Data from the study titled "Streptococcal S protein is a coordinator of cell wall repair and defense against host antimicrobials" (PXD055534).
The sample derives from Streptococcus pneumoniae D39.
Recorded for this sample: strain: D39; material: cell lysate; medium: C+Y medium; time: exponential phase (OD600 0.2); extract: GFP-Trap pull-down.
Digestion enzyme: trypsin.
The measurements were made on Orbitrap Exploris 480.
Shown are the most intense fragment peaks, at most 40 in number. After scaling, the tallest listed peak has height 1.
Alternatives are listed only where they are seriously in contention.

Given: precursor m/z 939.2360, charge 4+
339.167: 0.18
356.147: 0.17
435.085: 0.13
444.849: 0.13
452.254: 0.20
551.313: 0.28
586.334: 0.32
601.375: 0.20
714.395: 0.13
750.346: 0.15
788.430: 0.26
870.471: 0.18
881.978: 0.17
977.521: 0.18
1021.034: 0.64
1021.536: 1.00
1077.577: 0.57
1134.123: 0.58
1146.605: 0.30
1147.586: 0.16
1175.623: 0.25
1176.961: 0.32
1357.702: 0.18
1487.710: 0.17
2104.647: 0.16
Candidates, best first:
* TQSPEELKEMGSGIILSNTYHLWLRPGDELIAR	probable
PTMs: none; Precursor error: -1.3 ppm; Intensity explained: 60%; Bond coverage: 8 of 32; Protein: Queuine tRNA-ribosyltransferase (tgt, Q04IB3); Protein positions: 47-79; Observed mass: 3752.915 Da; Residues whose order the peaks leave open: T1-Q2, P4-I14, N18-R25, P26-D28, E29-R33
Ions assigned:
339.167: 0.18 ?
356.147: 0.17 int PEE
435.085: 0.13 ?
444.849: 0.13 ?
452.254: 0.20 ?
551.313: 0.28 ?
586.334: 0.32 ?
601.375: 0.20 y5
714.395: 0.13 ?
750.346: 0.15 ?
788.430: 0.26 ?
870.471: 0.18 y8
881.978: 0.17 ?
977.521: 0.18 y16^2
1021.034: 0.64 y17^2
1021.536: 1.00 y17^2+i
1077.577: 0.57 y18^2
1134.123: 0.58 y19^2
1146.605: 0.30 y30^3
1147.586: 0.16 ?
1175.623: 0.25 y31^3
1176.961: 0.32 ?
1357.702: 0.18 ?
1487.710: 0.17 b14
2104.647: 0.16 ?